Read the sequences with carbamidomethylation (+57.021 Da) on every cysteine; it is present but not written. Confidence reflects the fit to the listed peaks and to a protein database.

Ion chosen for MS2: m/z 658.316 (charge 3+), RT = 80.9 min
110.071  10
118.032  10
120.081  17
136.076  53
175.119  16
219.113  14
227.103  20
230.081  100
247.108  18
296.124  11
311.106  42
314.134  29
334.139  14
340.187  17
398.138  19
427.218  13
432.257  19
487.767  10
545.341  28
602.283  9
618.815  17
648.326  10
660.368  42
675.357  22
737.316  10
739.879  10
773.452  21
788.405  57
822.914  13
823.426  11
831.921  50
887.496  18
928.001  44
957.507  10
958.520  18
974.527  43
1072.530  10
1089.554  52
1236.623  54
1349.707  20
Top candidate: YM[+15.9949]SPELFDSNLDIKER, 0.99
Theoretical neutral mass: 1971.9248 Da; Matched intensity: 78%; Source protein: Serine/threonine-protein kinase KSP1 (KSP1, P38691)
Annotated peaks: imm(F) 120.081, imm(Y) 136.076, y1 175.119, int PE 227.103, b2-CH4SO 247.108, int SPE-H2O 296.124, b2 311.106, int SPE 314.134, b3-CH4SO 334.139, int PEL 340.187, b3 398.138, int SPEL 427.218, y3 432.257, y8++ 487.767, y4 545.341, int PELFD 602.283, y10++ 618.815, y5 660.368, y11++ 675.357, b6 737.316, y12++ 739.879, y6 773.452, y13++ 788.405, y14-H2O++ 822.914, y14++ 831.921, y7 887.496, y8-NH3 957.507, y8 974.527, y9-NH3 1072.530, y9 1089.554, y10 1236.623, y11 1349.707

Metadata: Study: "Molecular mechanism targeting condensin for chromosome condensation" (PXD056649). Sampled organism(s): Saccharomyces cerevisiae. Cleaved with trypsin. For these measurements the instrument was Orbitrap Fusion Lumos.